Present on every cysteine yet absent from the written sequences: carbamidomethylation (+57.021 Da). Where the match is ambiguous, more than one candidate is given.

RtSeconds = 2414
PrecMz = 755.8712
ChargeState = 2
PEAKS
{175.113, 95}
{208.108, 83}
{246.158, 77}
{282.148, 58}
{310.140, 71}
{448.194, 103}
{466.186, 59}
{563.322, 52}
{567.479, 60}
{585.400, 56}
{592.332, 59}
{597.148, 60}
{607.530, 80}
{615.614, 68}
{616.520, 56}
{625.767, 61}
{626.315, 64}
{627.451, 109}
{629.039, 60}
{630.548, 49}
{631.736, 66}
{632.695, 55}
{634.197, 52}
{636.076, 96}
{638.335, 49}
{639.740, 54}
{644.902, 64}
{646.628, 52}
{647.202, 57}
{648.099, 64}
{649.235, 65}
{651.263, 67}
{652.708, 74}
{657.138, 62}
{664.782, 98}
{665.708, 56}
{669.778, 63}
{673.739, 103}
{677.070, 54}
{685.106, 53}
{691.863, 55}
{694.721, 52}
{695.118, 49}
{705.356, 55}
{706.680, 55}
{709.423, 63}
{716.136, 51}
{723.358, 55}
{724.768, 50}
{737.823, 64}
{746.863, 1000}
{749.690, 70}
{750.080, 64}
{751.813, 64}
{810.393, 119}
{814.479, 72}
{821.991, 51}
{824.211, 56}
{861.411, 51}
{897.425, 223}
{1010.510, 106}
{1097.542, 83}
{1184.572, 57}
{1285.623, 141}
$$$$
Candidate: QPTSSLSSQFAMAR
Confidence: 99%
Modifications: none; Theoretical neutral mass: 1509.7246 Da; Cleavages seen: 8 of 13; Protein: Uncharacterized protein (TGME49_235420, S8GE84); Protein positions: 2603-2616; Precursor neutral mass: 1509.728 Da
Peak identities:
* 746.863 = p-H2O 2+
* 897.425 = y(8)
* 1285.623 = y(12)
* 810.393 = y(7)
* 1010.510 = y(9)
* 1097.542 = y(10)
* 208.108 = b(2)-H2O
* 246.158 = y(2)
* 310.140 = b(3)-NH3
* 1184.572 = y(11)
* 723.358 = y(6)

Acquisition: Sample origin: Toxoplasma gondii ME49. The sample: extract: streptavidin enrichment of biotinylated proteins, in-gel tryptic digest. The proteins had been digested by trypsin.